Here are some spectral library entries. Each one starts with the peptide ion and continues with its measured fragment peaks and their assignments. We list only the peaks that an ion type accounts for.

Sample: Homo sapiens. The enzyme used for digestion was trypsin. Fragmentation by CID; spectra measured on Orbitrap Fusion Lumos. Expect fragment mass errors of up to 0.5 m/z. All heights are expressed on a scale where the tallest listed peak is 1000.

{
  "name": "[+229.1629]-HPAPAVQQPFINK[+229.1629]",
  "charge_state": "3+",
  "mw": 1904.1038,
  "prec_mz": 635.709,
  "mz": [367.2, 376.3, 424.6, 466.1, 490.4, 491.4, 530.1, 535.4, 536.3, 603.5, 652.3, 686.3, 703.5, 750.5, 802.5, 803.5, 847.6, 930.6, 975.7, 1058.6],
  "intensity": [35, 76, 419, 201, 223, 70, 1000, 108, 47, 118, 124, 82, 28, 36, 95, 56, 375, 65, 28, 110],
  "ion": ["b1", "y1", "y5(2+)", "b7(2+)", "y2", "y2 iso1", "b8(2+)", "b3", "b3 iso1", "y3", "b10(2+)", "y10(2+)", "b5", "y4", "b6", "b6 iso1", "y5", "b7", "y6", "b8"]
}
Estimated probability: 0.99

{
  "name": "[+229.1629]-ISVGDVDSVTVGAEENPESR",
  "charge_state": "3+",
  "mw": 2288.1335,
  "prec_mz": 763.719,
  "mz": [343.3, 488.3, 501.4, 544.3, 592.9, 594.9, 602.2, 642.4, 651.5, 670.9, 680.0, 701.4, 715.4, 731.4, 780.0, 800.6, 844.5, 860.4, 901.6, 915.5, 931.5, 970.5, 984.6, 988.5, 989.4, 1002.5, 1058.0, 1083.7, 1087.6, 1101.6, 1184.7, 1188.6, 1202.7, 1301.7, 1302.8, 1429.8],
  "intensity": [32, 342, 86, 44, 439, 58, 530, 1000, 78, 51, 379, 82, 240, 265, 54, 73, 72, 223, 69, 59, 166, 62, 55, 643, 63, 54, 52, 31, 42, 254, 88, 56, 99, 226, 34, 37],
  "ion": ["b1", "y4", "a3", "y10(2+)", "b10-H2O(2+)", "y11(2+)", "y5 or b10(2+)", "b11-H2O(2+)", "b11(2+)", "b12-H2O(2+)", "b12(2+)", "b5", "b13(2+)", "y6", "b14(2+)", "b6", "b15(2+)", "y7", "b16(2+)", "b7", "y8", "y9-H2O", "b8-H2O", "y9", "y9 iso1", "b8", "b19(2+)", "b9-H2O", "y10", "b9", "b10-H2O", "y11", "b10", "b11", "b11 iso1", "b13"]
}
Estimated probability: 0.99